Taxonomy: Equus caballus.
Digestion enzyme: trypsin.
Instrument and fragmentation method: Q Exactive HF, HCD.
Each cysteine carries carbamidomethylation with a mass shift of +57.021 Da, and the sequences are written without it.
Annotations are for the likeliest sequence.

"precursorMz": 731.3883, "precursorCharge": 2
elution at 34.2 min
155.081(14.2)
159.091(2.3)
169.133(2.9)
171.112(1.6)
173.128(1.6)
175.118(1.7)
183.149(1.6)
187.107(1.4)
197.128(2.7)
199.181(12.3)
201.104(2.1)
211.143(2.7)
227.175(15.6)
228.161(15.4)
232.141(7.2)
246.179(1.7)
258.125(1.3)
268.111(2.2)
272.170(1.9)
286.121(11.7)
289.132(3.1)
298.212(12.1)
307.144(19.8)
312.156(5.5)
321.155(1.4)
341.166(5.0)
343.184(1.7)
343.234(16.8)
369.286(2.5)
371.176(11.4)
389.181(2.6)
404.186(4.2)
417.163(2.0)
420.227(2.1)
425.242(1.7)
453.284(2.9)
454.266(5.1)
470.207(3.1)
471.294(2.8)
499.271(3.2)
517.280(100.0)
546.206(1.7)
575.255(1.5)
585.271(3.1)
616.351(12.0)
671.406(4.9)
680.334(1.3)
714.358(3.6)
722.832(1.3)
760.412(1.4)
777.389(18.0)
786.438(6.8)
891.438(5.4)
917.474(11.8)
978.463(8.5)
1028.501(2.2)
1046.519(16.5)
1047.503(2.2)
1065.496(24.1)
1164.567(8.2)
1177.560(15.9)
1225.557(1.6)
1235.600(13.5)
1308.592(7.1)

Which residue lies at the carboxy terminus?
Arginine (R)

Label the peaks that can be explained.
{"internal AV": 171.11, "y1": 175.12, "internal VS": 187.11, "a2": 199.18, "b2": 227.18, "y2": 232.14, "b3": 298.21, "y4": 404.19, "y6": 680.33, "y7": 777.39, "y8": 891.44, "y9": 978.46, "y10": 1065.50, "y11": 1164.57, "y12": 1235.60}

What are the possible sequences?
LLAVSSNPYLGDGR
Estimated probability: 99%

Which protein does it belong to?
Maestro heat like repeat family member 1 (MROH1, A0A9L0QY36), residues 542 to 555.

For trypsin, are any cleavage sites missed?
The peptide contains none.

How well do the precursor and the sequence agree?
Theoretical m/z = 731.3884, thus error = -0.2 ppm.